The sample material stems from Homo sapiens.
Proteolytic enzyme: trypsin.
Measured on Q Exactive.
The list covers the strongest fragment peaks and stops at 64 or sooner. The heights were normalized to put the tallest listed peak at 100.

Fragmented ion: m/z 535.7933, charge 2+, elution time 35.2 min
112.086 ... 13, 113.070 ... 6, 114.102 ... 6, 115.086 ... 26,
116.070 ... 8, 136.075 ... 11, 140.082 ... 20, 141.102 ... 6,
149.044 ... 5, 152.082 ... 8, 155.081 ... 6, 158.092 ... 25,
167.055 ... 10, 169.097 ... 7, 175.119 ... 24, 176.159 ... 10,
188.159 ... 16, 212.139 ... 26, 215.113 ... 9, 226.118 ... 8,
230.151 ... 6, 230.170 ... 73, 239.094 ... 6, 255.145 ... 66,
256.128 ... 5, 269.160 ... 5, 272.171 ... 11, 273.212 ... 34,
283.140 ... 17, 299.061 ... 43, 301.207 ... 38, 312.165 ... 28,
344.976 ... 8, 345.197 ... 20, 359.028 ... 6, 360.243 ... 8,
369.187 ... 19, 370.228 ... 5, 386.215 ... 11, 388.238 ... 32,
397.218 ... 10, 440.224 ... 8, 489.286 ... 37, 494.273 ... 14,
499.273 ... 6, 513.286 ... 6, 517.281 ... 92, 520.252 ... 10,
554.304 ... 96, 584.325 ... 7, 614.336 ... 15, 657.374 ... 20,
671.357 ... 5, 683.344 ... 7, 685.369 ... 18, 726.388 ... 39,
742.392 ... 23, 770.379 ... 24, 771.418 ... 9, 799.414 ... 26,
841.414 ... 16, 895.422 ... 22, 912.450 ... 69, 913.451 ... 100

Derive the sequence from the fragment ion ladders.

A precursor at m/z 535.7933 with charge 2+ means a neutral mass of 1069.572 Da.

y-ion ladder, read starting at the C-terminus, from H2O plus a proton (19.018):
y1 175.119: +156.101 = R
y2 272.171: +97.052 = P
y 386.215: +114.044 = perhaps N, or G + G
y 554.304: +168.089 = tentatively A + P, order unknown
y 683.344: +129.040 = E
y 770.379: +87.035 = S
Step from the final y ion to the whole peptide (MH+): 300.20 = A with the terminal +229.16

Reading from the N-terminal end, the b series starts at a proton (1.007):
b1 301.207: +300.200 = A with the terminal +229.16
b2 388.238: +87.031 = S
b3 517.281: +129.043 = E
b4 614.336: +97.055 = P
b5 685.369: +71.033 = A
b6 742.392: +57.023 = G
b7 799.414: +57.022 = G
What remains between the final b ion and the whole peptide (MH+, less water)? 253.15 = tentatively P + R, order unknown

Calculated mass 1069.572 Da; matched peptide [+229.1629]-ASEPAGGPR.

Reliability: confident
Peak assignments: {"175.119": "y1+", "272.171": "y2+", "386.215": "y4+", "554.304": "y6+", "683.344": "y7+", "770.379": "y8+", "301.207": "b1+", "388.238": "b2+", "517.281": "b3+", "614.336": "b4+", "685.369": "b5+", "742.392": "b6+", "799.414": "b7+", "158.092": "y1-NH3+", "255.145": "y2-NH3+", "312.165": "y3-NH3+", "369.187": "y4-NH3+", "440.224": "y5-NH3+", "370.228": "b2-H2O+", "499.273": "b3-H2O+", "273.212": "a1+", "360.243": "a2+", "489.286": "a3+", "657.374": "a5+", "771.418": "a7+", "141.102": "internal PA-CO", "155.081": "internal GP", "169.097": "internal PA", "226.118": "internal PAG", "283.140": "internal PAGG", "112.086": "immonium R-NH3", "230.170": "intact tag"}